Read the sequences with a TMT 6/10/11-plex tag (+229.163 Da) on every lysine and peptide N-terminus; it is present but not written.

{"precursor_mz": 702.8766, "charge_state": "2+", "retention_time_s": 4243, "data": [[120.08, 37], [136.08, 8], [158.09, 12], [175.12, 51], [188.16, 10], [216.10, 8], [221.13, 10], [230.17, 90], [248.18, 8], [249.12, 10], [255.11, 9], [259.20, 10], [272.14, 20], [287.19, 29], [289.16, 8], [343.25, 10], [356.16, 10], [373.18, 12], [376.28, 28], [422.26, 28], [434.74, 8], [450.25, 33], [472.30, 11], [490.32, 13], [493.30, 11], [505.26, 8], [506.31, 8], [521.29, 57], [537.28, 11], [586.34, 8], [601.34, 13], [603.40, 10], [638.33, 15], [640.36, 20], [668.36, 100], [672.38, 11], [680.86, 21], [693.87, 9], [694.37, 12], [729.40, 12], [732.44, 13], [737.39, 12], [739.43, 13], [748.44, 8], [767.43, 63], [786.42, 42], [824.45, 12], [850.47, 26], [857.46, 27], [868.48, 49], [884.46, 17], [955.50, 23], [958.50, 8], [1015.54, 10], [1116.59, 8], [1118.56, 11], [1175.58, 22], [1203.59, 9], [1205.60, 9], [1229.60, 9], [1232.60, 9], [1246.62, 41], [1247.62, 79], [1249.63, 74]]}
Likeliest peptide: GYAFVTFTNR - 99%
Molecular formula: C63[13C]4H98N15[15N]O17
Calculated monoisotopic mass: 1403.7400 Da
Observed mass: 1403.739 Da
Fragment ions:
y_1	175.12
y_2	289.16
y_4	537.28
y_5	638.33
y_6	737.39
y_7	884.46
y_8	955.50
y_9	1118.56
b_1	287.19
b_2	450.25
b_3	521.29
b_4	668.36
b_5	767.43
b_6	868.48
b_7	1015.54
b_8	1116.59
y_1-NH3	158.09
y_2-NH3	272.14
y_3-NH3	373.18
b_6-H2O	850.47
a_1	259.20
a_2	422.26
a_3	493.30
a_4	640.36
a_5	739.43
parent-H2O^2	693.87
parent-NH3^2	694.37
internal-TN	216.10
internal-TF-CO	221.13
internal-TF	249.12
imm. F	120.08
imm. Y	136.08
intact tag	230.17

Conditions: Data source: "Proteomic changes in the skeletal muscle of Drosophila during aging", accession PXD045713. The sample was sourced from Drosophila melanogaster. Proteins were digested with trypsin. Acquired on Orbitrap Fusion with HCD.